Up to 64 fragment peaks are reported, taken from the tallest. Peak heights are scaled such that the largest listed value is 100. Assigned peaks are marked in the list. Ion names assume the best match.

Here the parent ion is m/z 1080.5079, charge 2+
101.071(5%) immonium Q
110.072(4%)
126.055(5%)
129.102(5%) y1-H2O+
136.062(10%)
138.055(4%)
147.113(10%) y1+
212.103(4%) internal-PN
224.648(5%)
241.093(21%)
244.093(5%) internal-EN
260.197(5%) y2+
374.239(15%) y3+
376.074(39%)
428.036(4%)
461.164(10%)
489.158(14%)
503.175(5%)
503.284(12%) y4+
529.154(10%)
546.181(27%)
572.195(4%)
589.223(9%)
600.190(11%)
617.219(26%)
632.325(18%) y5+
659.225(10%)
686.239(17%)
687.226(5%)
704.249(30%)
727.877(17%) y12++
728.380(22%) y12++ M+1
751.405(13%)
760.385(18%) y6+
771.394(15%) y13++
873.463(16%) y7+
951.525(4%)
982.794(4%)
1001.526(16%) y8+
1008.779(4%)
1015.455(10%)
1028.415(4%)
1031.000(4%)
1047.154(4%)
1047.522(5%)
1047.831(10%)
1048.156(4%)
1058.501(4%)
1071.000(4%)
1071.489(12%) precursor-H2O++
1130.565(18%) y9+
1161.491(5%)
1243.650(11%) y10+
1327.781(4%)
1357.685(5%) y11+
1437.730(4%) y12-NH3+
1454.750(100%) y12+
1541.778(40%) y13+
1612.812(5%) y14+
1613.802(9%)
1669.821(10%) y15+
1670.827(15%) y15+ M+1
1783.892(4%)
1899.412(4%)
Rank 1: C[Carbamidomethyl]GC[Carbamidomethyl]LGASPNLEQLQEENLK
Assignment confidence: 0.99
Modified residues: carbamidomethylation on C1 and carbamidomethylation on C3
Chemical formula: C88H146N26O33S2
Mass error: +1.2 ppm
Matched intensity: 52%
Bonds covered: 15 of 18
Organism: Homo sapiens
Precursor neutral mass: 2159.001 Da

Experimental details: Origin (species): Homo sapiens. Sample details: material: cells; strain: 143B.TK- and its rho0 derivative (mixed); method: SILAC labelling, Q Exactive; silac mix: rho0 cells versus parental 143B.TK- cells; extract: TiO2 phosphopeptide enrichment. Fragmentation was carried out by HCD.